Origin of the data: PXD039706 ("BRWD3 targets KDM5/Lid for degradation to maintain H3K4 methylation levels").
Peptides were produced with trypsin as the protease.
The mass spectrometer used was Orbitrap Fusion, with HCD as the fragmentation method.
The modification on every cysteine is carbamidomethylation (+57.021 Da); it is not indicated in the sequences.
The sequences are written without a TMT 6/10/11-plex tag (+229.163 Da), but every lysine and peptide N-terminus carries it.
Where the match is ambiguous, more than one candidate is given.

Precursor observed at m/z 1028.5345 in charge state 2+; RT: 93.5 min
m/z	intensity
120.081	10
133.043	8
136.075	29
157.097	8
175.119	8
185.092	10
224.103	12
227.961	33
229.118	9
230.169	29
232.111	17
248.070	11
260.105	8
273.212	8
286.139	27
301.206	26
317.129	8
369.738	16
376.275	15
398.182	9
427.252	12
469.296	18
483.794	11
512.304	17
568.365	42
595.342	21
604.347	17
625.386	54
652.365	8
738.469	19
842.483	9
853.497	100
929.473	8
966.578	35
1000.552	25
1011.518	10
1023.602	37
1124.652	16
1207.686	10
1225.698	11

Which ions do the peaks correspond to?
301.206,b1 +A
469.296,b3 +PA
568.365,b4 +V
625.386,b5 +G
738.469,b6 +I
853.497,b7 +D
966.578,b8 +L
1023.602,b9 +G
1124.652,b10 +T
1225.698,b11 +T
1207.686,b11-H2O
273.212,a1
157.097,internal VG
229.118,internal ID
232.111,internal CV-CO
248.070,internal SC
260.105,internal CV
286.139,internal GID
317.129,internal CVG
120.081,Imm-F
133.043,Imm-C(cam)
136.075,Imm-Y
230.169,whole tag

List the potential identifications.
APAVGIDLGTTYSCVGVF 99%

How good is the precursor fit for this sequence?
The theoretical m/z is 1028.5348, which gives an error of -0.3 ppm.

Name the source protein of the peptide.
Heat shock 70 kDa protein cognate 4 (Hsc70-4, P11147), residues 4 to 21.

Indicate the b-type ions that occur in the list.
b1, b3, b4, b5, b6, b7, b8, b9, b10 and b11.

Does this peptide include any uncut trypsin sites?
No, none.